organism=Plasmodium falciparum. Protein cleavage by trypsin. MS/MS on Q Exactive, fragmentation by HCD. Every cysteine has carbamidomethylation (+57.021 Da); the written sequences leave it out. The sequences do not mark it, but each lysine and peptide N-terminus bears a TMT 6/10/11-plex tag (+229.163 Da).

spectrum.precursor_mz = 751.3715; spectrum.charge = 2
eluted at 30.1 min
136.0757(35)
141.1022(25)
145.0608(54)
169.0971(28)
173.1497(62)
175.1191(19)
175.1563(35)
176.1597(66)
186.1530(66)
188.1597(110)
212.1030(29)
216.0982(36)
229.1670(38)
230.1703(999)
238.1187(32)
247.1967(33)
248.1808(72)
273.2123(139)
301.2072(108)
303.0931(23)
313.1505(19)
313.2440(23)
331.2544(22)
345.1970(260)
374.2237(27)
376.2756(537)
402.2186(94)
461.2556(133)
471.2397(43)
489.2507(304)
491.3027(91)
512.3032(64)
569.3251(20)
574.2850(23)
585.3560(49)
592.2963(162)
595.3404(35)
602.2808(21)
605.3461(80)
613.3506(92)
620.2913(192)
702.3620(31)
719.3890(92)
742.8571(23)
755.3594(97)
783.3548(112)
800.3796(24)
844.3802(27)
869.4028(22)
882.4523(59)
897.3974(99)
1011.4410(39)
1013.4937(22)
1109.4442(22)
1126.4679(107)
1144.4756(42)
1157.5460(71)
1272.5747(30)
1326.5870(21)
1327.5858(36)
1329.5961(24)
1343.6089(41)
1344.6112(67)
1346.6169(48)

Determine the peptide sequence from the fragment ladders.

The precursor appears at m/z 751.3715 with charge 2+; its neutral mass is 1500.728 Da.

Take water plus a proton (19.018) as the start and read the y series from the C-terminus:
y1 376.2756: +357.2578 = K(+229.16)
y2 491.3027: +115.0271 = D
y3 605.3461: +114.0434 = N
y4 719.3890: +114.0429 = N
y5 882.4523: +163.0633 = Y
y6 1013.4937: +131.0414 = M
y8 1157.5460: +144.0523 = tentatively G + S, order unknown
From: last y ion; to: whole peptide (MH+); difference: 344.19 = a mass that would fit D, after taking off the terminal +229.16

b series, N-terminal residue first, counted from a proton (1.007):
b1 345.1970: +344.1897 = a mass that would fit D, after taking off the terminal +229.16
b2 402.2186: +57.0216 = G
b3 489.2507: +87.0321 = S
b4 620.2913: +131.0406 = M
b5 783.3548: +163.0635 = Y
b6 897.3974: +114.0426 = N
b7 1011.4410: +114.0436 = N
b8 1126.4679: +115.0269 = D
MH+ - H2O - last b ion: 357.26 = K(+229.16)

Putting the steps together: <gap 344.1897>GSMYNNDK. This is not a full sequence.

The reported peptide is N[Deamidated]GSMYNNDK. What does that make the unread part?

- [TMT6plex]-N[Deamidated]: calculated 344.190, observed 344.1897
The whole peptide comes to 1500.728 Da, against 1500.728 measured.

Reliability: 99%
Identified fragments: 136.0757 [immonium Y]; 145.0608 [int GS]; 230.1703 [whole tag]; 345.1970 [b1]; 374.2237 [a2]; 376.2756 [y1]; 402.2186 [b2]; 461.2556 [a3]; 471.2397 [b3-H2O]; 489.2507 [b3]; 491.3027 [y2]; 592.2963 [a4]; 602.2808 [b4-H2O]; 605.3461 [y3]; 620.2913 [b4]; 702.3620 [y4-NH3]; 719.3890 [y4]; 742.8571 [parent-NH3++]; 755.3594 [a5]; 783.3548 [b5]; 869.4028 [a6]; 882.4523 [y5]; 897.3974 [b6]; 1011.4410 [b7]; 1013.4937 [y6]; 1109.4442 [b8-NH3]; 1126.4679 [b8]; 1157.5460 [y8]